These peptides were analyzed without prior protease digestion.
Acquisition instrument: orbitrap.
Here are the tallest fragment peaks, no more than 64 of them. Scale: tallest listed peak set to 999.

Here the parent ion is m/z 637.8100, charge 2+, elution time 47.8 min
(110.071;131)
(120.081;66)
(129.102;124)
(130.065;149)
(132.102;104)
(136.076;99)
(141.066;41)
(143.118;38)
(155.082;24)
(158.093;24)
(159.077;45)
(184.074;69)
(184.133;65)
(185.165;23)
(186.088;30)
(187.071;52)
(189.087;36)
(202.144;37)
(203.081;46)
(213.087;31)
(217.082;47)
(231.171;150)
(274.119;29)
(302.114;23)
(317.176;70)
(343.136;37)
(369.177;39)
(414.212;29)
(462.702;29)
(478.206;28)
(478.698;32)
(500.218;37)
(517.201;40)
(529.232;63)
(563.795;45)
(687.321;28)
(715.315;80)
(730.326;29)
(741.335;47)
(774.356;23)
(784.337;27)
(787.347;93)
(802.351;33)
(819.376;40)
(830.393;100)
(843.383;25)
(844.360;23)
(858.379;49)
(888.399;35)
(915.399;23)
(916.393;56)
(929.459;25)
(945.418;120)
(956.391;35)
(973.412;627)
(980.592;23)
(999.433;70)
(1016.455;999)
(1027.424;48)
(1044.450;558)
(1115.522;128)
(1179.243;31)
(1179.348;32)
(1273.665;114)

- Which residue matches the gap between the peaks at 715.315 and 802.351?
  Spacing 87.036 -> serine (S), residue mass 87.032.

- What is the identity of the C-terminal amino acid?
  L/I, leucine or isoleucine.

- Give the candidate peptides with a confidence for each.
  #1 GEARDWSNGAVL (confidence 99%)

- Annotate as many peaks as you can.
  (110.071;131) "?"
(120.081;66) "?"
(129.102;124) "?"
(130.065;149) "?"
(132.102;104) "y(1)"
(136.076;99) "?"
(141.066;41) "?"
(143.118;38) "?"
(155.082;24) "?"
(158.093;24) "?"
(159.077;45) "a(2)"
(184.074;69) "?"
(184.133;65) "?"
(185.165;23) "?"
(186.088;30) "?"
(187.071;52) "b(2)"
(189.087;36) "?"
(202.144;37) "?"
(203.081;46) "?"
(213.087;31) "?"
(217.082;47) "?"
(231.171;150) "y(2)"
(274.119;29) "?"
(302.114;23) "?"
(317.176;70) "?"
(343.136;37) "?"
(369.177;39) "?"
(414.212;29) "b(4)"
(462.702;29) "?"
(478.206;28) "b(9)-H2O++"
(478.698;32) "b(9)-NH3++"
(500.218;37) "?"
(517.201;40) "?"
(529.232;63) "b(5)"
(563.795;45) "?"
(687.321;28) "a(6)"
(715.315;80) "b(6)"
(730.326;29) "?"
(741.335;47) "?"
(774.356;23) "a(7)"
(784.337;27) "b(7)-H2O"
(787.347;93) "?"
(802.351;33) "b(7)"
(819.376;40) "?"
(830.393;100) "?"
(843.383;25) "?"
(844.360;23) "?"
(858.379;49) "?"
(888.399;35) "a(8)"
(915.399;23) "?"
(916.393;56) "b(8)"
(929.459;25) "?"
(945.418;120) "a(9)"
(956.391;35) "b(9)-NH3"
(973.412;627) "b(9)"
(980.592;23) "?"
(999.433;70) "?"
(1016.455;999) "a(10)"
(1027.424;48) "b(10)-NH3"
(1044.450;558) "b(10)"
(1115.522;128) "?"
(1179.243;31) "?"
(1179.348;32) "?"
(1273.665;114) "?"

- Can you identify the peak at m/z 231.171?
  For m/z 231.171, the assignment is y(2): the last 2 residues (VL), charge 1+.